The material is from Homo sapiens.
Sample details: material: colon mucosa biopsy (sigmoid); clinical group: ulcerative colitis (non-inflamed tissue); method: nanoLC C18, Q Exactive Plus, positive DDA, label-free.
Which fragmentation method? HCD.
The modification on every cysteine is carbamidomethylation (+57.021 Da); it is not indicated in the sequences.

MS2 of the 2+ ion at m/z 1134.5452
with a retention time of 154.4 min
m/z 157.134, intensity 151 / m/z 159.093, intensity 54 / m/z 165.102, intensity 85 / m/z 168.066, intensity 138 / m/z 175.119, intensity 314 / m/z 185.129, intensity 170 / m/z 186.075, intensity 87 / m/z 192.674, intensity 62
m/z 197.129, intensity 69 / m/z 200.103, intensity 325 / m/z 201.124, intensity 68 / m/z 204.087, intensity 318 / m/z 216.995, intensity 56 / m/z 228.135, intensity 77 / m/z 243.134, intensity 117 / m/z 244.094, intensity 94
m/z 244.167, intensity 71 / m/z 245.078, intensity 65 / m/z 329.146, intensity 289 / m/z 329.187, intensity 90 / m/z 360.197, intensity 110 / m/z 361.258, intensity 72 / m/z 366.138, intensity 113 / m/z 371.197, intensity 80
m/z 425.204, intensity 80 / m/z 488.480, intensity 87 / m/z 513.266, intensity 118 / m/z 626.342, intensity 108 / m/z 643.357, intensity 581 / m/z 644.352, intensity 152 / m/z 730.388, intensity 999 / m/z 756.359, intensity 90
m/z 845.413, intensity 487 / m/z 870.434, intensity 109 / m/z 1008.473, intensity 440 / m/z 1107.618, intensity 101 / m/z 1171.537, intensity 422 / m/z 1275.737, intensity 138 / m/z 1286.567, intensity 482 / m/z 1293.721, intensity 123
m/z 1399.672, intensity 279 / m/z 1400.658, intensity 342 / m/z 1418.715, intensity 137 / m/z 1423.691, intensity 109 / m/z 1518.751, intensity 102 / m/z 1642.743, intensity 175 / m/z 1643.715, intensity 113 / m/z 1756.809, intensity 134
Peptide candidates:
  AIAQELNELDYYDSPSVNAR (99%)
Chemical formula: C98H150N26O36 | Monoisotopic mass: 2267.0706 Da | Mass error: +2.3 ppm | Backbone bonds with an ion: 12 of 19 | Taxon: Homo sapiens | Measured neutral mass: 2267.076 Da | Residues whose order the peaks leave open: A1-I2, A3-E5, N7-E8, P15-V17, N18-A19
Fragment annotation:
ion	m/z
a2	157.134
y1	175.119
b2	185.129
int. AQ	200.103
int. LN	228.135
int. EL	243.134
int. NE	244.094
int. AQE	329.146
y3	360.197
b5	513.266
b6	626.342
y6	643.357
y7	730.388
y8	845.413
y9	1008.473
y10	1171.537
y11	1286.567
y12	1399.672
b12	1423.691
y14	1642.743